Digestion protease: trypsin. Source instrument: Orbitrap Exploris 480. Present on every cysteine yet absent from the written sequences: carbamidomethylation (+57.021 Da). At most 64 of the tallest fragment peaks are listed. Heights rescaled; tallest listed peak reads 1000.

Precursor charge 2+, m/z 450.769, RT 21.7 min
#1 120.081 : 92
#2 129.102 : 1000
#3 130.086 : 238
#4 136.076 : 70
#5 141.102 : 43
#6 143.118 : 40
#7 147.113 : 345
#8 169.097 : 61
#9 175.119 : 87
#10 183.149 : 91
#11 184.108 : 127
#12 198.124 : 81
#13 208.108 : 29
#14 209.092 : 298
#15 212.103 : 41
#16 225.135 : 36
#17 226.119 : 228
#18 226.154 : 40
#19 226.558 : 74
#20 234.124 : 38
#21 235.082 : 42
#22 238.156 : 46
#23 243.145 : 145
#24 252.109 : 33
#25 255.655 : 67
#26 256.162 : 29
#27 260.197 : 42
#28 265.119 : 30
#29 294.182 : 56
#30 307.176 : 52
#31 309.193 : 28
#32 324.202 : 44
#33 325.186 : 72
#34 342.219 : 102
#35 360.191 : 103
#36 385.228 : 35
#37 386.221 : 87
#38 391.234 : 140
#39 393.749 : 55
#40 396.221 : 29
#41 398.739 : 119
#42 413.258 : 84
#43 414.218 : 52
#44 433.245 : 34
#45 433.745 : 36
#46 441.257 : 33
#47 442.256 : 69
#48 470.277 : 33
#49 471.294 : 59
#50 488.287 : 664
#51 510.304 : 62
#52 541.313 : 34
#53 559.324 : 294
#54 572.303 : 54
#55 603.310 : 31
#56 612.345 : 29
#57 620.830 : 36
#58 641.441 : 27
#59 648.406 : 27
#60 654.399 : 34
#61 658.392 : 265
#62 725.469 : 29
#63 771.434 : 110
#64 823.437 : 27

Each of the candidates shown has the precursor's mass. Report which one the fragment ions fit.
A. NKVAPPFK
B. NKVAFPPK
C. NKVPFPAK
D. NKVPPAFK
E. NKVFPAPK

NKVAPPFK, option A.

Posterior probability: 99%
Peak annotations:
129.102: y1-H2O
488.287: y4
147.113: y1
559.324: y5
658.392: y6
130.086: y1-NH3
226.119: b2-NH3
243.145: b2
391.234: y3
120.081: Imm-F
198.124: b4-H2O++
325.186: b3-NH3
442.256: p-NH3++
255.655: b5++
510.304: b5
169.097: internal AP
294.182: y2
393.749: y7++
324.202: b3-H2O
141.102: internal AP-CO
225.135: b2-H2O
470.277: y4-H2O
396.221: b4-NH3